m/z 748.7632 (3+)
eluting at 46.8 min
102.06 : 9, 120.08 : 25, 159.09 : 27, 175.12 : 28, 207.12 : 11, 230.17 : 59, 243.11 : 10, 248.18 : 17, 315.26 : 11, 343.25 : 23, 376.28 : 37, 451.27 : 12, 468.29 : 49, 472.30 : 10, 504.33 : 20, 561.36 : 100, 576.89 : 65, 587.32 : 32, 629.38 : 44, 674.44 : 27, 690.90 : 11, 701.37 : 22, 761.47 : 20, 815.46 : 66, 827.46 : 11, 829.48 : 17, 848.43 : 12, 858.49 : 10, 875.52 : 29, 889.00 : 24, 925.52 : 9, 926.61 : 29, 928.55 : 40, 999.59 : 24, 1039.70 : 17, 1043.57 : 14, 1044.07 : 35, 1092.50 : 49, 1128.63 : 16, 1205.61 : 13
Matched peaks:
| m/z | ion |
|---|---|
| 175.12 | y(1)+ |
| 468.29 | y(4)+ |
| 926.61 | y(6)+ |
| 1039.70 | y(7)+ |
| 576.89 | y(8)++ |
| 829.48 | y(12)++ |
| 343.25 | b(1)+ |
| 472.30 | b(2)+ |
| 587.32 | b(3)+ |
| 701.37 | b(4)+ |
| 848.43 | b(5)+ |
| 1092.50 | b(7)+ |
| 1205.61 | b(8)+ |
| 889.00 | b(11)++ |
| 451.27 | y(4)-NH3+ |
| 315.26 | a(1)+ |
| 102.06 | immonium E |
| 120.08 | immonium F |
| 230.17 | whole tag |
Candidate peptides:
1. (+229.16)-IEDNFEDIITK(+229.16)PPVR [very strong]
Modified residues: a TMT 6/10/11-plex tag on the N-terminus and a TMT 6/10/11-plex tag on K11
Chemical formula: C96[13C]8H168N22[15N]2O30
Precursor error: +4.9 ppm
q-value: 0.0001
Protein match: Cytoplasmic dynein 1 light intermediate chain 1 (Dync1li1, Q9QXU8)
Location: 345-359
Taxon: Rattus norvegicus
Order taken from the database: E6-D7, T10-K11, P12-V14
Looks chimeric with: (+229.16)-TLGQWIAENQNSLGQK(+229.16) (3+), giving y(1)+ 376.28, y(2)+ 504.33, y(3)+ 561.36, b(4)+ 629.38, y(4)+ 674.44, y(5)+ 761.47, b(5)+ 815.46, y(6)+ 875.52, b(6)+ 928.55, b(7)+ 999.59, b(8)+ 1128.63

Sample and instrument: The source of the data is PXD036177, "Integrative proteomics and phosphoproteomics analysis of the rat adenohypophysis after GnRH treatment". Organism: Rattus norvegicus. Experimental condition: material: adenohypophysis; multiplexed conditions: negative control and GnRH (gonadorelin) treated. The peptides come from proteins digested with trypsin. The instrument was Q Exactive HF, and the fragmentation method was HCD.